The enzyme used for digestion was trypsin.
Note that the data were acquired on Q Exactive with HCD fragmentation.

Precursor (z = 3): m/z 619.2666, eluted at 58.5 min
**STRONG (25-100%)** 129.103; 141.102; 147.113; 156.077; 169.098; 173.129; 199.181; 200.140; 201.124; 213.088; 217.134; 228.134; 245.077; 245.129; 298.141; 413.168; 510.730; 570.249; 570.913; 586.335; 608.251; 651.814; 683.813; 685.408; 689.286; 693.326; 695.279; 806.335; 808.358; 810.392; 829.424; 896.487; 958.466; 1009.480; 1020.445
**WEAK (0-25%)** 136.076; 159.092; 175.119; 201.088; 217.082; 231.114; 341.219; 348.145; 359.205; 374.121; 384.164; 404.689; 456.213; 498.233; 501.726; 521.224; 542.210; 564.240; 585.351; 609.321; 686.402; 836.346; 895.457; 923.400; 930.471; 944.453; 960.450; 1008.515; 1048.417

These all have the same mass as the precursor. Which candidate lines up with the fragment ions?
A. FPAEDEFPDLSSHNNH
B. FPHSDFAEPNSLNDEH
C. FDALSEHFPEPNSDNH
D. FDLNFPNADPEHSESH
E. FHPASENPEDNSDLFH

Which one? A, FPAEDEFPDLSSHNNH.

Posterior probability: 99%
Identified fragments:
156.077: y1
384.164: y3
521.224: y4
608.251: y5
695.279: y6
348.145: y6^2+
808.358: y7
404.689: y7^2+
923.400: y8
1020.445: y9
510.730: y9^2+
806.335: y14^2+
570.249: y15^3+
245.129: b2
689.286: b6
836.346: b7
1048.417: b9
501.726: y9-18^2+
217.134: a2
298.141: int PAE
374.121: int EDE
413.168: int PAED
542.210: int PAEDE